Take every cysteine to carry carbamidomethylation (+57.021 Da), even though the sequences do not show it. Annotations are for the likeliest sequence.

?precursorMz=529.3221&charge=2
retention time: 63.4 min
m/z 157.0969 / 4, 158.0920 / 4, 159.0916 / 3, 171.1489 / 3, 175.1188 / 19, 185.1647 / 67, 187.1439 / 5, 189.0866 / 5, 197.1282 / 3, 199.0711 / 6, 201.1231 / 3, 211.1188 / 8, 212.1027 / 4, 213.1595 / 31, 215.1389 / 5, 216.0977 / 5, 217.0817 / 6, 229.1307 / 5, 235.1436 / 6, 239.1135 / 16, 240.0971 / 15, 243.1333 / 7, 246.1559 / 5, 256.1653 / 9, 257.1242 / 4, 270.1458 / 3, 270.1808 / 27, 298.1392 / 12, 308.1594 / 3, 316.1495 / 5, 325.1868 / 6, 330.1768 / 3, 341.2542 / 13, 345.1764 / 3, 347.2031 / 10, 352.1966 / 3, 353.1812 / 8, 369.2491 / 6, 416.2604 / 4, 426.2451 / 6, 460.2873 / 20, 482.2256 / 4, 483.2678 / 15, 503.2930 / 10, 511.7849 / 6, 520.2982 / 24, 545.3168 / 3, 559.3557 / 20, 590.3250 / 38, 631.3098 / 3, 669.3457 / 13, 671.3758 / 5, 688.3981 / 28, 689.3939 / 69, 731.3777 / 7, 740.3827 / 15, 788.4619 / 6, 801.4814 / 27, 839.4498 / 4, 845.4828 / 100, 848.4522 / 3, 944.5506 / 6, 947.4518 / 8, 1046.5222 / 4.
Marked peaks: 175.12 = y1 +R, 246.16 = y2 +A, 416.26 = y4 +AV, 503.29 = y5 +S, 590.33 = y6 +S, 689.39 = y7 +V, 788.46 = y8 +V, 845.48 = y9 +G, 944.55 = y10 +V, 213.16 = b2 +LV, 270.18 = b3 +G, 369.25 = b4 +V, 158.09 = y1-NH3, 229.13 = y2-NH3, 185.16 = a2, 341.25 = a4, 157.10 = internal-VG, 256.17 = internal-VGV, 345.18 = internal-VSSA
Top hit: LVGVVSSAVAR (confident, 99%)
PTMs: none
Calculated monoisotopic mass: 1056.6291 Da
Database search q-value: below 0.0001
From protein: Malate dehydrogenase (SPO2932, Q5LPB6)
Protein positions: 389-399
Organism: Ruegeria pomeroyi
Measured neutral mass: 1056.630 Da
Probable co-eluting peptide: DTVAWGPGPR (2+), giving 217.08 = b2, 316.15 = b3, 426.25 = y4, 483.27 = y5, 669.35 = y6, 740.38 = y7, 839.45 = y8

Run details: Species listed for the study: Alteromonas macleodii and Ruegeria pomeroyi DSS-3. The digestion used trypsin. Spectra from Orbitrap Fusion.